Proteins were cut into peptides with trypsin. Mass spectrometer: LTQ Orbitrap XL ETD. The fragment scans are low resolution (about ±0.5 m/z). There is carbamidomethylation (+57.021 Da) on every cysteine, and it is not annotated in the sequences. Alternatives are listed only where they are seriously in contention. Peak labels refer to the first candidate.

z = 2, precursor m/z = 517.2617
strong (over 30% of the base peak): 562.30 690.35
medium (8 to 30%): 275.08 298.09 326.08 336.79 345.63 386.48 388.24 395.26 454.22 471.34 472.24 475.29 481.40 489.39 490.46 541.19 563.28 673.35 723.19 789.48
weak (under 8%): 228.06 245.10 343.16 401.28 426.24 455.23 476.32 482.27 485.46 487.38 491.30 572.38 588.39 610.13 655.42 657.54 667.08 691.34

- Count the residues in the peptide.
  It contains 10 residues.

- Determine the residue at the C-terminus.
  Lysine, i.e. K.

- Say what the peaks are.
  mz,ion
275.08,y3 +GAK
388.24,y4 +L
475.29,y5 +S
562.30,y6 +S
690.35,y7 +Q
345.63,y7++
789.48,y8 +V
395.26,y8++
245.10,b2 +ED
472.24,b4 +VQ
673.35,y7-NH3
336.79,y7-H2O++
228.06,b2-NH3
326.08,b3-H2O
454.22,b4-H2O
541.19,b5-H2O
476.32,y5 iso1
563.28,y6 iso1
691.34,y7 iso1

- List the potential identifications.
  EDVQSSLGAK (confidence 99%)

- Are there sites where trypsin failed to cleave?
  There are none.

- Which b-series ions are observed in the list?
  b2 and b4.

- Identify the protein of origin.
  Carboxypeptidase (TCDM_09013, V5B6G6), residues 325 to 334.

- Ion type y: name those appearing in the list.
  y3, y4, y5, y6, y7 and y8.